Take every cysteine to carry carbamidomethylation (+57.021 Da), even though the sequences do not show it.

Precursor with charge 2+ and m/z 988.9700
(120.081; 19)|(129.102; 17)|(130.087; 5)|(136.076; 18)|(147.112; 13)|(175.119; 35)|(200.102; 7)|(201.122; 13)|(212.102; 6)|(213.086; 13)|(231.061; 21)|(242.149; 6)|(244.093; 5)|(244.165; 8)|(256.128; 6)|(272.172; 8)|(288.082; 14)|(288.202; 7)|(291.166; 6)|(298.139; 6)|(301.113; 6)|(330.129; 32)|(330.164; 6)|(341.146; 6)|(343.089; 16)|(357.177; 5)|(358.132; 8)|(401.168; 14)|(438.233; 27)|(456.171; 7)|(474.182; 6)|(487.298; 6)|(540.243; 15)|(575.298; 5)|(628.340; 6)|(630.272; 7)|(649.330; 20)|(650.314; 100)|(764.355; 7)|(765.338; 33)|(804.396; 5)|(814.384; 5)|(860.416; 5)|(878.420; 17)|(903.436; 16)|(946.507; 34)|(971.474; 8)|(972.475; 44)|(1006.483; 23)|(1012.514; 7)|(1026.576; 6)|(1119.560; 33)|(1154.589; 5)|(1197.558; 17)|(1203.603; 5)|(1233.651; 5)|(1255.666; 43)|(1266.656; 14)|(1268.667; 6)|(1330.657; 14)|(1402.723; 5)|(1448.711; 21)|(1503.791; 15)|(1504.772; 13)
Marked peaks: 147.112 y(1)+, 291.166 y(3)+, 438.233 y(4)+, 650.314 y(6)+, 765.338 y(7)+, 878.420 y(8)+, 1006.483 y(9)+, 1119.560 y(10)+, 1448.711 y(13)+, 231.061 b(2)+, 330.129 b(3)+, 401.168 b(4)+, 630.272 b(6)+, 971.474 b(9)+, 129.102 y(1)-H2O+, 130.087 y(1)-NH3+, 860.416 y(8)-H2O+, 1330.657 y(12)-NH3+, 200.102 internal AQ, 213.086 internal DP, 242.149 internal LQ, 330.164 internal TDL, 357.177 internal QID, 120.081 immonium F
Proposed peptides: {"DDVAQTDLLQIDPN(+0.98)FGSK": "almost certain, 99%"}
Mods: deamidation on N14; Calculated mass: 1975.9375 Da; Mass error: -6.1 ppm; Bond coverage: 13 of 17; Precursor neutral mass: 1975.925 Da

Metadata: Source species: Homo sapiens. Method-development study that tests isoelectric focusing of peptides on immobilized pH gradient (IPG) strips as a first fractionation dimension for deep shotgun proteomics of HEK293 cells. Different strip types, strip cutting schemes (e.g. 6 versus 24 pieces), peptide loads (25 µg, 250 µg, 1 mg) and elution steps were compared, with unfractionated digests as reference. Experimental condition: run type: fraction series; strain: HEK293; material: cells; dose: 250 µg peptide; fraction: 01. The digest was prepared with trypsin. Fragmentation method: HCD.